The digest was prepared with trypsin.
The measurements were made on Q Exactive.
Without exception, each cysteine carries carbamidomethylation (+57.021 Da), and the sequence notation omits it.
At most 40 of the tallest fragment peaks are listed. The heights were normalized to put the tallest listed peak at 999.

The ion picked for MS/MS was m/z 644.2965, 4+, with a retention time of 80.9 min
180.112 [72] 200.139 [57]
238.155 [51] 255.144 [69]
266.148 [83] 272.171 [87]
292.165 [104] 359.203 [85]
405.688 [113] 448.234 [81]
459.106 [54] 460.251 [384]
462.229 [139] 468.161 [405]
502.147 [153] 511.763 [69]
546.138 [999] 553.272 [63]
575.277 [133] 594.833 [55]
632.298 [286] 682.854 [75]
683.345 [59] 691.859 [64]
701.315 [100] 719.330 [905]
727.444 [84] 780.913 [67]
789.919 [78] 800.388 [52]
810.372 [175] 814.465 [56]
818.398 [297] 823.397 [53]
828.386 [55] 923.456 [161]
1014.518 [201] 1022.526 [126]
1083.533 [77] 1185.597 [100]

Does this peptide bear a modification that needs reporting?
Yes, phosphorylation on Y11 and phosphorylation on S13.

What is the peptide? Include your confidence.
AKTDHGAEIVY(ph)KS(ph)PVVSGDTSPR
ID confidence: very high
Other possibilities: none

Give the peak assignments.
200.139 is b2+, 255.144 is y2-NH3+, 272.171 is y2+, 359.203 is y3+, 405.688 is b8++, 460.251 is y4+, 462.229 is b9++, 511.763 is b10++, 553.272 is b5+, 575.277 is y5+, 632.298 is y6+, 701.315 is y7-H2O+, 719.330 is y7+, 800.388 is y8-H2O+, 810.372 is b8+, 818.398 is y8+, 923.456 is b9+, 1014.518 is y10+, 1022.526 is b10+, 1083.533 is y11-H3PO4+

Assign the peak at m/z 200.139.
The ion b2+ accounts for m/z 200.139: the first 2 residues (AK), charge 1+.